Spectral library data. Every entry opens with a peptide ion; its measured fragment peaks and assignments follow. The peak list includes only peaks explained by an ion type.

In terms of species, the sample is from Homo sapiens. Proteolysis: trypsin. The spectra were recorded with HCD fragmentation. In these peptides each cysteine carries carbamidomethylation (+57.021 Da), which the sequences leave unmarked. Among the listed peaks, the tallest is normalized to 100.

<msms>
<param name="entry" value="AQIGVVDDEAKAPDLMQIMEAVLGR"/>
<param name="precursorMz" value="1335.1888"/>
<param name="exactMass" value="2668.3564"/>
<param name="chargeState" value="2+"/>
<mz>175.120 200.103 232.141 313.188 345.226 370.209 431.141 441.284 444.294 452.250 469.277 515.331 568.345 644.371 775.414 798.398 888.502 927.443 994.007 998.476 1016.557 1101.056 1126.574 1147.597 1179.097 1179.603 1197.613 1235.635 1260.681 1472.763 1543.799 1671.896 1742.937 2102.037</mz>
<abundance>7 26 13 6 14 11 6 11 7 7 20 14 10 6 12 7 8 11 9 12 9 7 12 9 11 22 54 11 21 100 61 19 11 6</abundance>
<label>"y1" "b2" "y2" "b3" "y3" "b4" "int(DDEA)" "a5" "y4" "b5-NH3" "b5" "y5" "b6" "y6" "y7" "b8" "y8" "b9" "y18 2+" "b10" "y9" "y20 2+" "b11" "y10" "y22 2+" "b12-H2O" "b12" "y23 2+" "y11" "y13" "y14" "y15" "y16" "y19"</label>
</msms>
Confidence: 99%